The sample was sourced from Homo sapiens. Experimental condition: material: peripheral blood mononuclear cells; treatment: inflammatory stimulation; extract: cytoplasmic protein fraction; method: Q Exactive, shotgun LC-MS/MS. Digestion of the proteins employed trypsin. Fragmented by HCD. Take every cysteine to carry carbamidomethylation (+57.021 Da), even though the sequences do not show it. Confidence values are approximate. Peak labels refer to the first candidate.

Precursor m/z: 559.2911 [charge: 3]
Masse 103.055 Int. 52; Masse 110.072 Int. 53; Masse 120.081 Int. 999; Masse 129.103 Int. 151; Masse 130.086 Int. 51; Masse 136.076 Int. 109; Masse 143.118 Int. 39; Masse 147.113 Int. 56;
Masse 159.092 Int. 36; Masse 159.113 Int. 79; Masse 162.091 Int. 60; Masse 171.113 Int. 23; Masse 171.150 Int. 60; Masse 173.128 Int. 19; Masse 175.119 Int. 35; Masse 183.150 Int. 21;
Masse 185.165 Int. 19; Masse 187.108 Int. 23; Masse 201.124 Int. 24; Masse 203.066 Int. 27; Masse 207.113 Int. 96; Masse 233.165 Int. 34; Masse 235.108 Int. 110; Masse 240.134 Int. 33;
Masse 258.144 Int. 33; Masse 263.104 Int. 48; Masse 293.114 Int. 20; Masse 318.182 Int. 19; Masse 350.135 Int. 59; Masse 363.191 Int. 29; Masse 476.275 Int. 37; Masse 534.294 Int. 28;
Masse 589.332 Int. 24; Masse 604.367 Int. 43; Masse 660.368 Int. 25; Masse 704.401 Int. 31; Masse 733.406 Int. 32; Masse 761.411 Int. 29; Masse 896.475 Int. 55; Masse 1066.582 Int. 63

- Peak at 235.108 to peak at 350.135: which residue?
  Observed difference: 115.027. Matching residue: aspartate (D). Residue mass: 115.027.

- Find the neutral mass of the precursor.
  1674.851 Da, which is the difference m/z − 1.00728 multiplied by 3.

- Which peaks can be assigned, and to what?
  147.113: y1
363.191: y3
476.275: y4
604.367: y5
733.406: y6
896.475: y7
1066.582: y9
235.108: b2
350.135: b3
129.103: y1-H2O
130.086: y1-NH3
258.144: y2-H2O
207.113: a2
143.118: int. LG-CO
171.113: int. LG
173.128: int. LS-CO
201.124: int. LS
203.066: int. SD
263.104: int. DF
293.114: int. YE
318.182: int. FLG
534.294: int. LYEK
120.081: imm(F)
136.076: imm(Y)

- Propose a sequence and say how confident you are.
  FSDFLGLYEKLSEK, 99%

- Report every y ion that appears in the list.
  y1, y3, y4, y5, y6, y7 and y9.

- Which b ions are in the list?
  b2 and b3.